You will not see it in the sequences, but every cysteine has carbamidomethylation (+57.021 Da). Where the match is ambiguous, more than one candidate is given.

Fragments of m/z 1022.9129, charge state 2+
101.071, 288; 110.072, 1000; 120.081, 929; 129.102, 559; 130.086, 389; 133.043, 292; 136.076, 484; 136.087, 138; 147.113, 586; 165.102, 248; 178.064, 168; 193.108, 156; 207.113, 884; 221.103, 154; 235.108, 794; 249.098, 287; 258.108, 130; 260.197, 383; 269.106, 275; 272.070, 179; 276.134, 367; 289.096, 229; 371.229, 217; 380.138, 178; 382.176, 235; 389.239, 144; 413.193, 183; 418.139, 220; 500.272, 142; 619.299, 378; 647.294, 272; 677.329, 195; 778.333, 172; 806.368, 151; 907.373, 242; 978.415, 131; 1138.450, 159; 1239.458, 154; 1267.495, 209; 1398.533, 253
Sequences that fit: {"AYFQHMECGDECQELK": "99%"}
PTMs: only the fixed ones
Monoisotopic mass: 2043.8125 Da
Precursor error: -0.6 ppm
Cleavages seen: 11 of 15
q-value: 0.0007
Neutral mass: 2043.811 Da
Stretches of unproven order: A1-Y2, Q4-H5, G9-D10, C12-Q13
Ions assigned:
- imm Q, 101.071
- imm H, 110.072
- imm F, 120.081
- y1-H2O, 129.102
- y1-NH3, 130.086
- imm C(cam), 133.043
- imm Y, 136.076
- y1, 147.113
- a2, 207.113
- b2, 235.108
- QE internal, 258.108
- y2, 260.197
- HM internal, 269.106
- FQ internal, 276.134
- CQ internal, 289.096
- y3-H2O, 371.229
- b3, 382.176
- y3, 389.239
- FQH internal, 413.193
- ECQ internal, 418.139
- y4-NH3, 500.272
- a5, 619.299
- b5, 647.294
- y5, 677.329
- b6, 778.333
- y6, 806.368
- b7, 907.373
- y8, 978.415
- y9, 1138.450
- b10, 1239.458
- y10, 1267.495
- y11, 1398.533

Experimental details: Sample organism: Rattus norvegicus. Proteins were proteolysed with trypsin.